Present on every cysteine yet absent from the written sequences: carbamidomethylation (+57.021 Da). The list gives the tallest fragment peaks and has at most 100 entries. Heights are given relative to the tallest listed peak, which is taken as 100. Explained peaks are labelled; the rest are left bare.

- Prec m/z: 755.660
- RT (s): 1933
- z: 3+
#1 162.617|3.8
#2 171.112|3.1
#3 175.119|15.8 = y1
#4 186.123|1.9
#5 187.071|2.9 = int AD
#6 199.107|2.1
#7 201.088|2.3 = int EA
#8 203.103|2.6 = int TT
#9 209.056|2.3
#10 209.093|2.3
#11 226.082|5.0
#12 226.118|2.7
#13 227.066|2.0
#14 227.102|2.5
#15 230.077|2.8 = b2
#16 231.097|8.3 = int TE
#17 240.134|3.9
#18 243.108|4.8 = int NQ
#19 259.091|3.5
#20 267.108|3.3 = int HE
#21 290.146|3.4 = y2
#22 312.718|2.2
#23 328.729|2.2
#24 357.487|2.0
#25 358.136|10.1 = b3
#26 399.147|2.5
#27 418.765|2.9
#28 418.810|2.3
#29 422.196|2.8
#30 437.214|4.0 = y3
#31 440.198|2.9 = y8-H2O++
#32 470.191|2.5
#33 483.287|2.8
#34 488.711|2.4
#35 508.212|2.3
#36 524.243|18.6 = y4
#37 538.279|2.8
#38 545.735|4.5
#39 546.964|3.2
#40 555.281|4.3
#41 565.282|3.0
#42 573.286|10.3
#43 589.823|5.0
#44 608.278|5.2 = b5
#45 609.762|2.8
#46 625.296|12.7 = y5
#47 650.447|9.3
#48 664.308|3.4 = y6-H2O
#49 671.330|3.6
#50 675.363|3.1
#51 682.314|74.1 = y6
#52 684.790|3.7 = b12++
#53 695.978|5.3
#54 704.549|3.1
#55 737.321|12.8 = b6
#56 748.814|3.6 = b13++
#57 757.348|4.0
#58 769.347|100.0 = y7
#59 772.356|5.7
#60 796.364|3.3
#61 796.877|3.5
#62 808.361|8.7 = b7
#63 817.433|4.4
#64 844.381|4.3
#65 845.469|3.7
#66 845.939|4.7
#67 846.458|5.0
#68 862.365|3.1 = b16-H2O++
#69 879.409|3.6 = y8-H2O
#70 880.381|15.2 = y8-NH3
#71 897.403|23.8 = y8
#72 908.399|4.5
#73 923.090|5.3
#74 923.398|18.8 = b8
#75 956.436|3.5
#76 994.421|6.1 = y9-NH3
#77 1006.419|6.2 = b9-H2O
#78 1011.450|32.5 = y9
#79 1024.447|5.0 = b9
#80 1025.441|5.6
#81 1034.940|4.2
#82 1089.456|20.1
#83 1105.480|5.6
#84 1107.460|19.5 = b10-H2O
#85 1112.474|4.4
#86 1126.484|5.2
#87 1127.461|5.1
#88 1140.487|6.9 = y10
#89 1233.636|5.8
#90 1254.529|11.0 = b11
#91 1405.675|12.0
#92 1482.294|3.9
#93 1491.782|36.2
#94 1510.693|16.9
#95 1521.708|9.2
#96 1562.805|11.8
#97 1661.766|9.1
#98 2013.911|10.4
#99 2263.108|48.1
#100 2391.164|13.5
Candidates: {"DNQIHEADTTENQSGTSFDR": 0.99}
PTMs: none | Elemental formula: C90H137N29O40 | Calculated mass: 2263.9578 Da | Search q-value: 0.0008 | Precursor neutral mass: 2263.958 Da | Order not shown by the fragments: D1-N2, I4-H5

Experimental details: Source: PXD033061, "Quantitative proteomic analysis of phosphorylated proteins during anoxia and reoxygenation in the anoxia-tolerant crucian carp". The sample was prepared from Carassius carassius. Sample details: material: brain; extract: phosphopeptides (TiO2 enrichment). Proteolysis: trypsin. Acquisition was done on Q Exactive.